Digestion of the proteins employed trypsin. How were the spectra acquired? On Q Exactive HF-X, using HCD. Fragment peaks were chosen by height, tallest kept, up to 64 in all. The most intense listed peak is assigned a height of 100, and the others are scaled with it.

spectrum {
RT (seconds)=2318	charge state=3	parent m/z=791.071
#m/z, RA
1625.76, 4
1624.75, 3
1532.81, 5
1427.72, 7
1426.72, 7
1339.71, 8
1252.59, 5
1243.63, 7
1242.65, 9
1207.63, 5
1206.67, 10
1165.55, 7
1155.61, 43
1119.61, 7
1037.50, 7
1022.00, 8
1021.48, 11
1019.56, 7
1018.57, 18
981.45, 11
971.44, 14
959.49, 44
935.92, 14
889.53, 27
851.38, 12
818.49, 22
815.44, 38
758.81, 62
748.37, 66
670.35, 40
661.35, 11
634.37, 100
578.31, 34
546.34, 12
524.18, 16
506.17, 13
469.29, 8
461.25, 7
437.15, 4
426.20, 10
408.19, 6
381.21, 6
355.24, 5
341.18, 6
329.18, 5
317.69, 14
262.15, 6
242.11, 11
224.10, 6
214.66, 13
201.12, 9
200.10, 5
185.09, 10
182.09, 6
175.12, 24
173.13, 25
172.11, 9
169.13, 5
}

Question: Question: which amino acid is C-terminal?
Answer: R, that is, arginine.

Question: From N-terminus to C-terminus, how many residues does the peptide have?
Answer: 22 residues long.

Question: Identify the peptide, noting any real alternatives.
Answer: SLQNGTHTPTQSTEAAIPFKSR
P(correct): 0.99

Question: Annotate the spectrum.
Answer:
175.12 → y1
262.15 → y2
634.37 → y5
317.69 → y5^2
818.49 → y7
889.53 → y8
1018.57 → y9
1119.61 → y10
1206.67 → y11
1532.81 → y14
1022.00 → y19^2
201.12 → b2
329.18 → b3
1037.50 → b10
1165.55 → b11
1252.59 → b12
1624.75 → b16
426.20 → b4-NH3
173.13 → a2
1625.76 → b16 iso1

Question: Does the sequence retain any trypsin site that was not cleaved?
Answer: 1 altogether: after K20.

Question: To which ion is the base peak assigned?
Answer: m/z 634.37 is due to y5, that is, the last 5 residues (PFKSR), charge 1+.